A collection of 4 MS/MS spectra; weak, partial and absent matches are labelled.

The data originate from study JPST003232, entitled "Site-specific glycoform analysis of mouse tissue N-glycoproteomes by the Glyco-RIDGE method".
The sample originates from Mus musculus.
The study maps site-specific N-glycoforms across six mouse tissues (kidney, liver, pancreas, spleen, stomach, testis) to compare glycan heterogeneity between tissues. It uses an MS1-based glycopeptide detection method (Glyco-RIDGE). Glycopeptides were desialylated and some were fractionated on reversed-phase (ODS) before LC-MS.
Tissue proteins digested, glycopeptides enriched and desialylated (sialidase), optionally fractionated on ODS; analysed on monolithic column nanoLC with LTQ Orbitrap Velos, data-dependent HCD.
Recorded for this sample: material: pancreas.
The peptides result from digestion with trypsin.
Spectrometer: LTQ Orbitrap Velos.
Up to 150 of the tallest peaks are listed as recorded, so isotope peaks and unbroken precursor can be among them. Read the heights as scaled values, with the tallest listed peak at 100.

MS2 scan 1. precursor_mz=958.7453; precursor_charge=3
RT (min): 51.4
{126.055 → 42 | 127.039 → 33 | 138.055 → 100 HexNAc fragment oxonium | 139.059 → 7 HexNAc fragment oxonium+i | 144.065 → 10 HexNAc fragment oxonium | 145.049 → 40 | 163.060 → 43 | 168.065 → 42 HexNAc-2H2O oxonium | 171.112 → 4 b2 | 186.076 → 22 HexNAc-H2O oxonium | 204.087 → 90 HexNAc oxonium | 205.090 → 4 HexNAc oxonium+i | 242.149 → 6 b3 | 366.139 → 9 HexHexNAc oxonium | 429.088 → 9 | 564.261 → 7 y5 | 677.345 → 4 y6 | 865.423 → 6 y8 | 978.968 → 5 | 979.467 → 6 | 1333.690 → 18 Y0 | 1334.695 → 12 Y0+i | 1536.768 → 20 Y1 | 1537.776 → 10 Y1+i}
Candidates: {"LGAINSTLSNESK with an N-glycan of composition HexNAc2Hex7 (+1540.529 Da); the site is not settled": "90%"}

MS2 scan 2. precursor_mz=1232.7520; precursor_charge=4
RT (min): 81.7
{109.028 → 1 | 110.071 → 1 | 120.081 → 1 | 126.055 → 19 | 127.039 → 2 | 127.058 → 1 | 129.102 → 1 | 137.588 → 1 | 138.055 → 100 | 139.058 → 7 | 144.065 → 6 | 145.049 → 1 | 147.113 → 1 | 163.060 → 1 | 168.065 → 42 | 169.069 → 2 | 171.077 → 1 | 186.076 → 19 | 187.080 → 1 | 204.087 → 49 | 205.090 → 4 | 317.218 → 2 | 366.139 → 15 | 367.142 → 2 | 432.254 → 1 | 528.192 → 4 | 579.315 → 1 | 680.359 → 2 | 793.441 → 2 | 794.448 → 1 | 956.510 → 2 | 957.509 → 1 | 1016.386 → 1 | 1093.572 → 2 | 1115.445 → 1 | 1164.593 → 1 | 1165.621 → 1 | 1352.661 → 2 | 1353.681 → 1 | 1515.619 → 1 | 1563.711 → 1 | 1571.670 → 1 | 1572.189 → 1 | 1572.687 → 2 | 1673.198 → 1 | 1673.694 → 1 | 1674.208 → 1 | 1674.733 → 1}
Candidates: unassigned

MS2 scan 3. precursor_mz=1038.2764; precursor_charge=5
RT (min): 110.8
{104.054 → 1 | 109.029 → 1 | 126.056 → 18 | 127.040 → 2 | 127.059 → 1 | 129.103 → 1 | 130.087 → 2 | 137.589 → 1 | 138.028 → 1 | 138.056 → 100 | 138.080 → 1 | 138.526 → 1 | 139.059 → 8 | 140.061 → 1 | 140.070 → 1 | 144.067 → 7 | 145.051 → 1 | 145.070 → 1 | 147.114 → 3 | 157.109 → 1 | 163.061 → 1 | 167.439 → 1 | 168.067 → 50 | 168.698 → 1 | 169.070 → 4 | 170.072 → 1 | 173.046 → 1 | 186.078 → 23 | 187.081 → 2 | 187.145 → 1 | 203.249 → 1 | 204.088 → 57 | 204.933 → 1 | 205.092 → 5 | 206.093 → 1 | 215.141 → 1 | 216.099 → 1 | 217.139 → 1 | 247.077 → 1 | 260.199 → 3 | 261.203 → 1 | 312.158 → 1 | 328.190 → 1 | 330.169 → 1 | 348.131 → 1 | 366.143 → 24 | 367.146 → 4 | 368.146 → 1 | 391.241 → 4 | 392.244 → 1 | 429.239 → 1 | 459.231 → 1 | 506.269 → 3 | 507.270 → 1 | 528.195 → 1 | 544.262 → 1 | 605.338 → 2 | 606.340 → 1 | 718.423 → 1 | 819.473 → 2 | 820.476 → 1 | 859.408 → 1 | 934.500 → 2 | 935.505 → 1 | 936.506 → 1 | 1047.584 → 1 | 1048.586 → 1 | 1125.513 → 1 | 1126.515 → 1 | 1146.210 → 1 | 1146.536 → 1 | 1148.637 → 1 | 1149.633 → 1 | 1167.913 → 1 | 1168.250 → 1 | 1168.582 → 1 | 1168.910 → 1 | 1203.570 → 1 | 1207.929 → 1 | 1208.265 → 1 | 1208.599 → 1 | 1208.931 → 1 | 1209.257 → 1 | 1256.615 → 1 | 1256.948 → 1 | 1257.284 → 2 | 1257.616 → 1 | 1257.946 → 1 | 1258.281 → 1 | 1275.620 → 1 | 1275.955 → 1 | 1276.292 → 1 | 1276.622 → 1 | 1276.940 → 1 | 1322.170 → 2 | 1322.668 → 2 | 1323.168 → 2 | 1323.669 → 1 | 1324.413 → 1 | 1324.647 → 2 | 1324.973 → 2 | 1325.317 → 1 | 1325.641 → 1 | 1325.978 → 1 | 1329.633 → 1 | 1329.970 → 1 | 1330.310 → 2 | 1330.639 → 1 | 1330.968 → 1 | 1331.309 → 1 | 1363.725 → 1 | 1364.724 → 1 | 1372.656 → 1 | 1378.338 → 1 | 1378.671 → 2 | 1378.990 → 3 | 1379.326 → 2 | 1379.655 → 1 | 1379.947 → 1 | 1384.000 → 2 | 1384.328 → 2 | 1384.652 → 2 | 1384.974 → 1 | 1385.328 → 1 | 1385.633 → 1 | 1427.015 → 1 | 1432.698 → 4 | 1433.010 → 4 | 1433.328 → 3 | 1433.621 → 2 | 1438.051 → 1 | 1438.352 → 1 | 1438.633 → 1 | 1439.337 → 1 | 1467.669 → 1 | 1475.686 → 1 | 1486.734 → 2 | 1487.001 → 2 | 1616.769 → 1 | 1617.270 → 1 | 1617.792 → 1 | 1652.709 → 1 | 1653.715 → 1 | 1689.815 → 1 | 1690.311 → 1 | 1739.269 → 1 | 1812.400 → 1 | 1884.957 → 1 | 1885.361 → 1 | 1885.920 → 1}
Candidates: no reliable match

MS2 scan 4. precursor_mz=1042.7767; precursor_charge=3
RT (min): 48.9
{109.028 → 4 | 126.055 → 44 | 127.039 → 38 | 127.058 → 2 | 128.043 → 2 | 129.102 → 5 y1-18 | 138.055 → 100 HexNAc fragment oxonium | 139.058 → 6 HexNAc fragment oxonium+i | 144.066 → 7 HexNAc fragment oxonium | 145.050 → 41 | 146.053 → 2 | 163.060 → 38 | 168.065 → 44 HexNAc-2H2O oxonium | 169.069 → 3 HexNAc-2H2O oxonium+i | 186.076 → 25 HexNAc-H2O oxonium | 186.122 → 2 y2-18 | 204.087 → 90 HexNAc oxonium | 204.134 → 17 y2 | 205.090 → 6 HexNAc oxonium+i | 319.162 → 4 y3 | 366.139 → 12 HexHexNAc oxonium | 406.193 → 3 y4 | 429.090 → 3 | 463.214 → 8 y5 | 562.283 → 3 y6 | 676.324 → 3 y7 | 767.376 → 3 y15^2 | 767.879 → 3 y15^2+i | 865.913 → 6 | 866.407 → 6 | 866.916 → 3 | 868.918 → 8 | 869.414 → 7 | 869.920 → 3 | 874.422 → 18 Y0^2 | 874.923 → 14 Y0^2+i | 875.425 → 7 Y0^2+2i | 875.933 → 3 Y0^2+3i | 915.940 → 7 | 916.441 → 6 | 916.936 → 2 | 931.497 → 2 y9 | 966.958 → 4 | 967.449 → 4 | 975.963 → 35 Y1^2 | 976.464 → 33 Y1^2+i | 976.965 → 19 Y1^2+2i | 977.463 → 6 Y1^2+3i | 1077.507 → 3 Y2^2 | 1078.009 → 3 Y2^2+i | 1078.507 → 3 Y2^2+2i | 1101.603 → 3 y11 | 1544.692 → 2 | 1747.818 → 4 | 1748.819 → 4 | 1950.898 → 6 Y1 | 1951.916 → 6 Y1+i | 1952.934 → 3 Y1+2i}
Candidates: {"VDGN(HexNAc2Hex6)C(cam)TGLRVNVGSDGK": "90%"}
PTMs: an N-glycan of composition HexNAc2Hex6 on N4 and carbamidomethylation on C5